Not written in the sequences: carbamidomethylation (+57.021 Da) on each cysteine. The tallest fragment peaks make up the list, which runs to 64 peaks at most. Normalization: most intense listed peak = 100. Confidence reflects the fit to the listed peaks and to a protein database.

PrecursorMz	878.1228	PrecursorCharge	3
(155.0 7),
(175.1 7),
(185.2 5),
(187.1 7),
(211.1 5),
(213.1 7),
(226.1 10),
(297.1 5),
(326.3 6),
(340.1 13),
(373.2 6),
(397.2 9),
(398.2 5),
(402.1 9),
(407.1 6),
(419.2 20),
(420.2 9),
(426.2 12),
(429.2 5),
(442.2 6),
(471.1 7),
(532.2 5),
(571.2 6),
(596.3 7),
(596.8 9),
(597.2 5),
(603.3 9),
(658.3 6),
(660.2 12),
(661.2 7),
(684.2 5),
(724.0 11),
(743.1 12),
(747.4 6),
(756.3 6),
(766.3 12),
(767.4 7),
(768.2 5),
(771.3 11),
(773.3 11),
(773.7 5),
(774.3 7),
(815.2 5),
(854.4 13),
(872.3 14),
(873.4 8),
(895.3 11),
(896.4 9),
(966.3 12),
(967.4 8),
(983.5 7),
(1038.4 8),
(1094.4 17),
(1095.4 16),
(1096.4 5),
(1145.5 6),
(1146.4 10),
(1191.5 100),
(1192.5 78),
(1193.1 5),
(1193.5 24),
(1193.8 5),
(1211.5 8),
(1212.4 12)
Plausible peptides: {"LVLAMGGETPIEMVPGAAEYAIPFR": "high, 99%"}
PTMs: none | Precursor error: +1.0 ppm | Matched intensity: 53% | Bond coverage: 15 of 24 | Precursor neutral mass: 2631.347 Da | Order taken from the database: L1-V2, M5-E8, P10-E12, M13-V14, G16-A17, P23-F24
What each peak is: 175.1 y1 | 213.1 b2 | 326.3 b3 | 397.2 b4 | 402.1 y3-NH3 | 419.2 y3 | 532.2 y4 | 596.3 y11++ | 603.3 y5 | 766.3 y6 | 767.4 y6 13C | 771.3 b8 | 854.4 b9-H2O | 872.3 b9 | 873.4 b9 13C | 895.3 y7 | 966.3 y8 | 967.4 y8 13C | 1094.4 y10 | 1191.5 y11 | 1192.5 y11 13C | 1211.5 b12

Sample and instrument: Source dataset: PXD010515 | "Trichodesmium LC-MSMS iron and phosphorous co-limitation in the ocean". The sample was taken from Trichodesmium erythraeum IMS101. Sample conditions: strain: IMS101. Digestion: trypsin. The instrument was Orbitrap Fusion. Fragment tolerance: 0.5 m/z.